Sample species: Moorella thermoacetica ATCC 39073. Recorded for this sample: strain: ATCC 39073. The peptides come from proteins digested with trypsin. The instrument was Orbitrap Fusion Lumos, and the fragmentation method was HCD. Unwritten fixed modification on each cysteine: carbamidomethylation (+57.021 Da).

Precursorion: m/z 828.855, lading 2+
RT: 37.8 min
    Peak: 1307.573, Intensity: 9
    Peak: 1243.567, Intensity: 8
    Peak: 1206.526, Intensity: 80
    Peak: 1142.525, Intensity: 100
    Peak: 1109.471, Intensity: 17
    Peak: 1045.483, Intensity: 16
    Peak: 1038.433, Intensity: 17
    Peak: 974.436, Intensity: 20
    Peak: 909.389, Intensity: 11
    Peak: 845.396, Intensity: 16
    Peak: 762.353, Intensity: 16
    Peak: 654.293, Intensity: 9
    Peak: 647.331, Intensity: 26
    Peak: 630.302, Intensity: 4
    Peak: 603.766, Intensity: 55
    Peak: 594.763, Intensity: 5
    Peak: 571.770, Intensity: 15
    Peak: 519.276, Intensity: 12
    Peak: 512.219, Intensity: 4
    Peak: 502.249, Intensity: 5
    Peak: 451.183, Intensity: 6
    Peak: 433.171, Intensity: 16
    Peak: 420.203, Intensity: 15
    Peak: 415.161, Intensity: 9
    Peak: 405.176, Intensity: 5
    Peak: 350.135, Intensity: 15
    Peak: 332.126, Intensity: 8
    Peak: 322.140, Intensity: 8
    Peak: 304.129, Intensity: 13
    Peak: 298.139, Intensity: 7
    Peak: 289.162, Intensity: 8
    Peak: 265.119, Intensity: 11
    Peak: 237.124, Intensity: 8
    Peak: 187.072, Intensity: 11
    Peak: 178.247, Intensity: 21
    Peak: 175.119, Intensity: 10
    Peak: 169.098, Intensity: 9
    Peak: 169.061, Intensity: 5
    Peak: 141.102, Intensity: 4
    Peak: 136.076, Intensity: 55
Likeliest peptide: EGYTPAEM(ox)DQVMNR (0.99)
Formula: C67H105N19O26S2
Calculated mass: 1655.6920 Da
Explained intensity: 90%
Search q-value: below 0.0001
Neutral mass: 1655.695 Da
Residues whose order the peaks leave open: E1-G2
Peak identities: immonium Y 136.076, internal PA-CO 141.102, b2-H2O+ 169.061, internal PA 169.098, y1+ 175.119, b2+ 187.072, internal YT-CO 237.124, internal YT 265.119, y2+ 289.162, internal PAE 298.139, a3+ 322.140, b3-H2O+ 332.126, b3+ 350.135, y3+ 420.203, b4-H2O+ 433.171, b4+ 451.183, y4-NH3+ 502.249, y4+ 519.276, y10-CH4SO++ 571.770, y10-H2O++ 594.763, y10++ 603.766, y5-NH3+ 630.302, y5+ 647.331, y11++ 654.293, y6+ 762.353, y7-CH4SO+ 845.396, y7+ 909.389, y8-CH4SO+ 974.436, y8+ 1038.433, y9+ 1109.471, y10-CH4SO+ 1142.525, y10+ 1206.526, y11-CH4SO+ 1243.567, y11+ 1307.573